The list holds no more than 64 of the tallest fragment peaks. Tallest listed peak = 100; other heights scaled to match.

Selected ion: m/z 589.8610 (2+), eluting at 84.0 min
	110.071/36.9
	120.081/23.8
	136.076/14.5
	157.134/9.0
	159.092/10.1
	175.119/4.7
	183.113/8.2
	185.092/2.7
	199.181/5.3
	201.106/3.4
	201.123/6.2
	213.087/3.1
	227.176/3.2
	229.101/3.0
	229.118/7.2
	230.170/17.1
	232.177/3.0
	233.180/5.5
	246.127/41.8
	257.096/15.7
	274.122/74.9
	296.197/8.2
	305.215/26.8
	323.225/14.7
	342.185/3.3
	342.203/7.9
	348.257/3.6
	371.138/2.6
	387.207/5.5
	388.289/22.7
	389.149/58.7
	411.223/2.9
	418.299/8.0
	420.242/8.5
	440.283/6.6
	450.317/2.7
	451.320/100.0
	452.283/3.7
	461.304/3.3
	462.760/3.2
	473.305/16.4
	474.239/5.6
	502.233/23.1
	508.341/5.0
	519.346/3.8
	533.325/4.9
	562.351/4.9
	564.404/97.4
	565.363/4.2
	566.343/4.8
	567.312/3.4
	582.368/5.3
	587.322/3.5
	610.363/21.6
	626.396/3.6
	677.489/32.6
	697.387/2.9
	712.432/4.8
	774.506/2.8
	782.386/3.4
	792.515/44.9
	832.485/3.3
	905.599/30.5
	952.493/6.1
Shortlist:
#1 IC(+57.02)LDILK(+304.21) [0.95]
PTMs: carbamidomethylation on C2 and a TMTpro tag on K7
Elemental formula: C47[13C]7H96N10[15N]2O14S
Calculated monoisotopic mass: 1177.7065 Da
Matched intensity: 62%
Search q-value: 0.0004
Neutral mass: 1177.707 Da
Explained peaks: 199.18 [int(IL-CO)], 201.12 [int(LD-CO)], 227.18 [int(IL)], 229.12 [int(LD)], 246.13 [a2], 274.12 [b2], 305.22 [cleaved tag], 342.20 [int(LDI)], 387.21 [b3], 389.15 [int(C(+57.02)LD)], 451.32 [y1], 474.24 [a4], 502.23 [b4], 533.33 [y6++], 564.40 [y2], 677.49 [y3], 774.51 [y4-H2O], 792.52 [y4], 905.60 [y5]

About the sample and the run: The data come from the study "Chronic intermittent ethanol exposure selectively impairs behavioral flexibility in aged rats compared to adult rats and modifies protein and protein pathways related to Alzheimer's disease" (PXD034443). Species sampled: Rattus norvegicus. Proteolysis was carried out with trypsin. Measured on Q Exactive HF.